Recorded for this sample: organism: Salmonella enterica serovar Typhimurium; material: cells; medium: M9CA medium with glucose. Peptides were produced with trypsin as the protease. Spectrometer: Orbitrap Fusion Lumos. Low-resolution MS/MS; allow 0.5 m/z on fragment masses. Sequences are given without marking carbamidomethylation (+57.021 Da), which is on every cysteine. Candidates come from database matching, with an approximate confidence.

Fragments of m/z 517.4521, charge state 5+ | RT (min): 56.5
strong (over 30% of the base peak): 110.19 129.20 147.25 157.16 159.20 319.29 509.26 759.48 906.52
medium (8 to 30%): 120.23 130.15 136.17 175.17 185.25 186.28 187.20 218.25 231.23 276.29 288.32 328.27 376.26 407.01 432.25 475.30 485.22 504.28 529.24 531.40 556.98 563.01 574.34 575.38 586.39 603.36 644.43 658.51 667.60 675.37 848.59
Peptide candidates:
#1 ALQTDAGQLTGGHYDVSGHTVHYR 90%
Modified residues: none; Molecular formula: C111H167N35O37; Calculated monoisotopic mass: 2582.2262 Da; Share of listed intensity explained: 25%; Cleavages seen: 7 of 23; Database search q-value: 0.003; Measured neutral mass: 2582.224 Da; Stretches of unproven order: A1-L2, Q3-H13, Y14-G18, H22-Y23
Annotation: y(1) at 175.17, y(3) at 475.30, y(4) at 574.34, y(5) at 675.37, y(6)(2+) at 407.01, y(11)(2+) at 667.60, b(2) at 185.25, a(2) or y(1)-H2O at 157.16, b(5) or y(14)(3+) at 529.24, imm(H) at 110.19, imm(Y) at 136.17